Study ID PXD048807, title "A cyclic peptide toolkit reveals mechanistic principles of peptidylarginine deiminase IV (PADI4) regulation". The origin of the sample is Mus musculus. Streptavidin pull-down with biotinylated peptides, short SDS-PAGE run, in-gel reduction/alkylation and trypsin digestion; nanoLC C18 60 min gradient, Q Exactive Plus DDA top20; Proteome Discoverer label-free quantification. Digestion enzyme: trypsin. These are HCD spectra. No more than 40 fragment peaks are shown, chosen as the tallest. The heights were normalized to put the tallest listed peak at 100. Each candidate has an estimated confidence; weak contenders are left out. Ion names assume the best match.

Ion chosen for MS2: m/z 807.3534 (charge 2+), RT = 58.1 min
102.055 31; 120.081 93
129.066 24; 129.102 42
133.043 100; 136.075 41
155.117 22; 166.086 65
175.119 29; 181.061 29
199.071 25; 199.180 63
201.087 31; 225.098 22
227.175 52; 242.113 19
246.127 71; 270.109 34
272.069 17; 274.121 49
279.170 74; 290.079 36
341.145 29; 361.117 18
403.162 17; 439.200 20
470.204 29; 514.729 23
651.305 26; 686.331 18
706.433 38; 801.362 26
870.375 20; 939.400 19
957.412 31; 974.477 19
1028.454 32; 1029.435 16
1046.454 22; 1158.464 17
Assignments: 166.086: y1 +F; 279.170: y2 +L; 439.200: y3 +C(+57.02); 227.175: b2 +IL; 686.331: b6; 801.362: b7 +D; 1046.454: b10 +SSA; 957.412: b9-H2O; 1028.454: b10-H2O; 1029.435: b10-NH3; 199.180: a2; 361.117: internal AEC(+57.02); 403.162: internal EC(+57.02)L; 102.055: E immonium; 120.081: F immonium; 133.043: C(cam) immonium
First choice: ILENSEDSSAEC(+57.02)LF
ID confidence: 99%
Monoisotopic mass: 1612.6927 Da | Mass error: -0.3 ppm | Intensity explained: 49% | Bond coverage: 7 of 13 | Measured neutral mass: 1612.692 Da